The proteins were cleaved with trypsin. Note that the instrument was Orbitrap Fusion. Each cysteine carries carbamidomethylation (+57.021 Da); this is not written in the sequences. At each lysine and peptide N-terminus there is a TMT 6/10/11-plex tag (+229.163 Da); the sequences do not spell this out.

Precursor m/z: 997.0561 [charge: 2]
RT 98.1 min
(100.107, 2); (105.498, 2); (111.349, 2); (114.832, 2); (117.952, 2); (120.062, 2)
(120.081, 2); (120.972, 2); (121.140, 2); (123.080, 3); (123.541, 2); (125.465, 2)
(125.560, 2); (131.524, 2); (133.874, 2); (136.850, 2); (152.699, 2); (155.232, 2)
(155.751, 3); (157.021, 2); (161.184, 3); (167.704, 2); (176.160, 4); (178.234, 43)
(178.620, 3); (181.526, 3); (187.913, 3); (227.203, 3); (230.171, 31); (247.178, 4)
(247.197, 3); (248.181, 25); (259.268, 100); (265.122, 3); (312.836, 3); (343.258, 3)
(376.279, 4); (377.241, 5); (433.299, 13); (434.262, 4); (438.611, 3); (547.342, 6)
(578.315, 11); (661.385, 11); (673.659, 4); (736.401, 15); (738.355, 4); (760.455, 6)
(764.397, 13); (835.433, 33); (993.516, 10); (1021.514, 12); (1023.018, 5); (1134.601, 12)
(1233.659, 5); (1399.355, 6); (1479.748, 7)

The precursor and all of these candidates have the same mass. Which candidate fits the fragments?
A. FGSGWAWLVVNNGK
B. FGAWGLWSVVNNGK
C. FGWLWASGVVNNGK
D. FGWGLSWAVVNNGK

The answer is A, FGSGWAWLVVNNGK. Matches among the b and y ions: 13 for A, 9 for B, 9 for C and 9 for D.

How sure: 99%
Fragment annotation:
376.279: y1
433.299: y2
547.342: y3
661.385: y4
760.455: y5
377.241: b1
434.262: b2
578.315: b4
764.397: b5
835.433: b6
1021.514: b7
1134.601: b8
1233.659: b9
736.401: a5
993.516: a7
120.081: F immonium
230.171: tag ion